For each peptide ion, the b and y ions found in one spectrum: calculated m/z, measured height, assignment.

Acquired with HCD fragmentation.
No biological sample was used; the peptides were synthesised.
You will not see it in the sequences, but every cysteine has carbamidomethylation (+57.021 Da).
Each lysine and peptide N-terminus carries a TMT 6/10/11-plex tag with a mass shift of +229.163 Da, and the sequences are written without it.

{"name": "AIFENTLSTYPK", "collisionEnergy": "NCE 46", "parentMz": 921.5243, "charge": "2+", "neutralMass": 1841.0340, "mz_array": [301.21, 376.28, 414.29, 473.33, 561.36, 636.39, 690.40, 737.44, 804.45, 824.47, 905.49, 1018.58, 1105.61], "intensity_array": [100, 23, 52, 55, 25, 4, 26, 1, 21, 3, 12, 3, 2], "label": ["b1", "y1", "b2", "y2", "b3", "y3", "b4", "y4", "b5", "y5", "b6", "b7", "b8"]}

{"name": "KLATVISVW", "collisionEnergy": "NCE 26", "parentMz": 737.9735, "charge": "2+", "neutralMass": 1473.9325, "mz_array": [205.10, 304.17, 391.20, 436.80, 486.34, 504.28, 542.88, 586.39, 587.43, 635.93, 771.55, 872.60, 971.67, 1084.75, 1171.78, 1270.85], "intensity_array": [9, 8, 1, 5, 25, 1, 53, 100, 1, 78, 3, 4, 11, 16, 16, 4], "label": ["y1", "y2", "y3", "b4++", "b5++", "y4", "b6++", "b7++", "b1", "b8++", "b3", "b4", "b5", "b6", "b7", "b8"]}

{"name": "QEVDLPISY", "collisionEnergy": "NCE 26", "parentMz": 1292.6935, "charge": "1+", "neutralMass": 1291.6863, "mz_array": [358.23, 479.25, 487.27, 586.34, 592.33, 701.37, 814.45, 911.50, 1024.59, 1111.62], "intensity_array": [4, 3, 8, 12, 1, 74, 100, 8, 21, 13], "label": ["b1", "y4", "b2", "b3", "y5", "b4", "b5", "b6", "b7", "b8"]}

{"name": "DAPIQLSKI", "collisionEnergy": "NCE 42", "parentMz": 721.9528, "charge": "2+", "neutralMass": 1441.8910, "mz_array": [345.20, 416.23, 489.36, 513.29, 576.39, 626.37, 656.41, 689.48, 754.43, 817.53, 867.51, 930.62, 954.55, 1027.67, 1098.71], "intensity_array": [100, 51, 13, 18, 27, 17, 4, 14, 22, 11, 7, 3, 3, 10, 5], "label": ["b1", "b2", "y2", "b3", "y3", "b4", "b8++", "y4", "b5", "y5", "b6", "y6", "b7", "y7", "y8"]}

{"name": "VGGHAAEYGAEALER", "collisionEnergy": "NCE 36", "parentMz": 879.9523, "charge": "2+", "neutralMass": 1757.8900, "mz_array": [175.12, 329.24, 386.26, 426.23, 443.28, 488.28, 536.27, 571.79, 580.34, 636.31, 651.38, 671.83, 722.41, 851.46, 908.45, 1037.49, 1108.53, 1179.56, 1271.62], "intensity_array": [100, 33, 21, 20, 29, 38, 25, 20, 42, 27, 36, 29, 18, 32, 33, 17, 30, 14, 10], "label": ["y1", "b1", "b2", "b7++", "b3", "y4", "b9++", "b10++", "b4", "b11++", "b5", "b12++", "b6", "b7", "y8", "y9", "y10", "y11", "b11"]}

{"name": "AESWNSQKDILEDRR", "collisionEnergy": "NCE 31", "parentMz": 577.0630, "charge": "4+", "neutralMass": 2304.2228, "mz_array": [166.11, 175.12, 223.63, 401.23, 752.89, 988.01], "intensity_array": [100, 25, 25, 100, 100, 25], "label": ["y2++", "y1", "y3++", "y6++", "b9++", "b13++"]}

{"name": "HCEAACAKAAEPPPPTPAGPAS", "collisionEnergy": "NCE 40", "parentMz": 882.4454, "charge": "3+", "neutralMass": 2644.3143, "mz_array": [177.09, 274.14, 328.65, 331.16, 364.17, 367.23, 399.69, 402.20, 479.71, 499.25, 527.26, 600.30, 656.30, 693.85, 697.35, 727.34, 729.37, 764.89, 794.40, 798.38, 829.41, 877.94, 891.46, 926.47, 958.41, 988.51, 1029.44, 1386.70, 1457.74, 1528.78, 1657.82], "intensity_array": [6, 56, 8, 35, 18, 24, 11, 6, 4, 56, 4, 5, 17, 50, 4, 17, 55, 48, 13, 15, 100, 81, 7, 10, 10, 8, 8, 12, 9, 7, 12], "label": ["y2", "y3", "b3++", "y4", "b4++", "b1", "b5++", "y5", "b6++", "y6", "b2", "y7", "b3", "b8++", "y8", "b4", "b9++", "b10++", "y9", "b5", "b11++", "b12++", "y10", "b13++", "b6", "y11", "b7", "b8", "b9", "b10", "b11"]}